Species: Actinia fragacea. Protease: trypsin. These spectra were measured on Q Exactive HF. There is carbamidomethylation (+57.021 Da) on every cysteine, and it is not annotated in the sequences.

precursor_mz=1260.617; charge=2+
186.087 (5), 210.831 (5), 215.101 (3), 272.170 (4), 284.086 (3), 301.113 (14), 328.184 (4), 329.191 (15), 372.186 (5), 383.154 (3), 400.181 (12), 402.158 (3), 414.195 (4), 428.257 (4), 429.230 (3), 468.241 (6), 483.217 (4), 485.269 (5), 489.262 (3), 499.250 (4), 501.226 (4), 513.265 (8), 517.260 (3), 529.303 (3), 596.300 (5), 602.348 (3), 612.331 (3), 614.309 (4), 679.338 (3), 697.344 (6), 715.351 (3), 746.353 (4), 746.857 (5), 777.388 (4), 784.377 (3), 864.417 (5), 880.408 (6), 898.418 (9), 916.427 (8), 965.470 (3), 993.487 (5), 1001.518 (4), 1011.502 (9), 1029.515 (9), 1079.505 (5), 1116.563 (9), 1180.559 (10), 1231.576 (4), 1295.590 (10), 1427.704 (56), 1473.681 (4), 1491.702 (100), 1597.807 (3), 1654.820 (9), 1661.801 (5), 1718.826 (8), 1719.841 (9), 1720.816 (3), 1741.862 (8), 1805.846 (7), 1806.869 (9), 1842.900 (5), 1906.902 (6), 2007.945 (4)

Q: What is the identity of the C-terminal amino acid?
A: Arginine, R.

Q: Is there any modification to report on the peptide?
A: Yes. To be listed: oxidation on M20.

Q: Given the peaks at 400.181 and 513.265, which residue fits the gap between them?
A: The gap is 113.084, which matches leucine or isoleucine (L/I), residue mass 113.084.

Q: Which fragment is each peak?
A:
m/z 272.170: y2
m/z 329.191: y3
m/z 428.257: y4
m/z 529.303: y5
m/z 777.388: y7
m/z 864.417: y8
m/z 965.470: y9
m/z 1079.505: y10
m/z 1180.559: y11
m/z 1295.590: y12
m/z 1491.702: y14
m/z 746.353: y14++
m/z 1661.801: y16
m/z 1718.826: y17
m/z 1805.846: y18
m/z 1906.902: y19
m/z 2007.945: y20
m/z 186.087: b2
m/z 301.113: b3
m/z 400.181: b4
m/z 513.265: b5
m/z 614.309: b6
m/z 715.351: b7
m/z 916.427: b10
m/z 1029.515: b11
m/z 1116.563: y11-CH4SO
m/z 1231.576: y12-CH4SO
m/z 1427.704: y14-CH4SO
m/z 1473.681: y14-H2O
m/z 1597.807: y16-CH4SO
m/z 1654.820: y17-CH4SO
m/z 1741.862: y18-CH4SO
m/z 1842.900: y19-CH4SO
m/z 284.086: b3-NH3
m/z 383.154: b4-NH3
m/z 596.300: b6-H2O
m/z 697.344: b7-H2O
m/z 784.377: b8-H2O
m/z 898.418: b10-H2O
m/z 1011.502: b11-H2O
m/z 372.186: a4
m/z 485.269: a5
m/z 1001.518: a11
m/z 215.101: int DV
m/z 328.184: int DVL
m/z 429.230: int DVLT
m/z 746.857: y14++ iso1
m/z 1719.841: y17 iso1

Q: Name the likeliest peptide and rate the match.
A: GQDVLTTSGGIPVDTNTSTM[Oxidation]TVGPR
Confidence in the match: 99%
Lower-ranked matches: n/a